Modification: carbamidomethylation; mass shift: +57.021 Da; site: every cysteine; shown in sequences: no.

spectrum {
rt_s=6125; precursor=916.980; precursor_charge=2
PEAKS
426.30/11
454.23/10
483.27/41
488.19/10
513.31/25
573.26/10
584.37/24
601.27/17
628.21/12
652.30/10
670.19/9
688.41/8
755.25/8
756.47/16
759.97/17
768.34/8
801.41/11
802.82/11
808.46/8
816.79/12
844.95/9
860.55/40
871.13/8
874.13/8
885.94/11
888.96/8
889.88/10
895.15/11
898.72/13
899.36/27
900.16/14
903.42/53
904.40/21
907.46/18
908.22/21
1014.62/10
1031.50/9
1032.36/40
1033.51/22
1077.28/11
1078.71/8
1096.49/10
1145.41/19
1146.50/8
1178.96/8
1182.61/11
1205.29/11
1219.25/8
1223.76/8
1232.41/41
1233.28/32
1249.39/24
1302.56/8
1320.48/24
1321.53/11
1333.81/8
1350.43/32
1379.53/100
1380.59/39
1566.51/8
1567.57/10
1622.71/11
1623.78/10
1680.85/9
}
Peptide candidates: {"LPSGVFSLEFQDFVNK(+6.02)": 0.99}
Modifications: a heavy SILAC label on K16 | Elemental formula: C80[13C]6H127N19O25 | Calculated mass: 1831.9452 Da | Backbone bonds with an ion: 13 of 15 | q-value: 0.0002 | Taxon: Mus musculus | Order not shown by the fragments: G4-V5, F13-V14
Fragment matches: 454.23: b5, 513.31: y4, 573.26: a6 or y9^2+, 601.27: b6, 628.21: y5, 670.19: b7-18, 688.41: b7, 756.47: y6, 768.34: y13^2+, 801.41: b8, 860.55: y15^2+, 903.42: y7, 904.40: y7 isotope, 1032.36: y8, 1033.51: y8 isotope, 1077.28: b10, 1145.41: y9, 1146.50: y9 isotope, 1205.29: b11, 1232.41: y10, 1233.28: y10 isotope, 1302.56: b12-18, 1320.48: b12, 1321.53: b12 isotope, 1379.53: y11, 1380.59: y11 isotope, 1566.51: b14, 1567.57: b14 isotope, 1622.71: y14, 1623.78: y14 isotope, 1680.85: b15

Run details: The biological material was derived from Mus musculus. Recorded for this sample: strain: TtT/GF; material: cultured cells; silac mix: vehicle (light) and TGFβ (heavy); fraction: fraction 3. Protease used: trypsin. The instrument in this experiment was LTQ Orbitrap. Fragment m/z values are accurate only to about 0.5.